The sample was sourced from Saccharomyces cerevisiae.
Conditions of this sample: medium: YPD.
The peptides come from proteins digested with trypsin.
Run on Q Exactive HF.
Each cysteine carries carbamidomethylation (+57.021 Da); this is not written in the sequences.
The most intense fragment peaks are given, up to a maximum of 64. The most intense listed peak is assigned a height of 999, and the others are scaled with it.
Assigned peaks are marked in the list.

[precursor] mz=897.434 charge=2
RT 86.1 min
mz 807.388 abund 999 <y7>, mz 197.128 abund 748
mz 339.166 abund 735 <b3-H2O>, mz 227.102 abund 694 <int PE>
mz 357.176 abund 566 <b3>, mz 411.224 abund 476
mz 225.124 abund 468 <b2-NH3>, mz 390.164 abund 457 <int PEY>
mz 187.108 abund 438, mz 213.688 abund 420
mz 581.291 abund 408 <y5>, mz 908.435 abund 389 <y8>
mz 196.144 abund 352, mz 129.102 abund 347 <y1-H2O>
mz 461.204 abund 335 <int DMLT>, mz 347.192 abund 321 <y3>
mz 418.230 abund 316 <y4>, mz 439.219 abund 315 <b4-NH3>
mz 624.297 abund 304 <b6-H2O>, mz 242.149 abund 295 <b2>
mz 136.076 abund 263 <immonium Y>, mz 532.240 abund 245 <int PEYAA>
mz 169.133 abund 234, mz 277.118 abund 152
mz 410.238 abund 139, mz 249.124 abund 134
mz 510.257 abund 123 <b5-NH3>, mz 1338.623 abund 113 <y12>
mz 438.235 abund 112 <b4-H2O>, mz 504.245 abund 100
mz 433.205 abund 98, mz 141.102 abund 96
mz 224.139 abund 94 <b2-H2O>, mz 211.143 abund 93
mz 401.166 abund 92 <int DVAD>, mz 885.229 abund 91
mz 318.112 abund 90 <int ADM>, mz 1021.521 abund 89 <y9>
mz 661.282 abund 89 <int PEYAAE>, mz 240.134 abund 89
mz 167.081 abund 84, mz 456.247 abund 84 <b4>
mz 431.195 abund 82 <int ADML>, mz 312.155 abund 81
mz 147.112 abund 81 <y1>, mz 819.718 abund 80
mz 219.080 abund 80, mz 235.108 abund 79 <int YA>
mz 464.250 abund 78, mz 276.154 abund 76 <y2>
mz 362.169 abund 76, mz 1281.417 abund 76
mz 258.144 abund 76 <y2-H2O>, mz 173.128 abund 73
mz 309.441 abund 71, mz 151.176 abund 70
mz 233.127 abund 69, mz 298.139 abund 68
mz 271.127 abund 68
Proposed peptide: QLDVADMLTPEYAAEK
Certainty: 99%
Could also be: none
Molecular formula: C78H124N18O28S | Explained intensity: 65% | Source protein: Ubiquitin carboxyl-terminal hydrolase 6 (UBP6, P43593) | Residues: 338-353 | Cleavage: one end was not made by the enzyme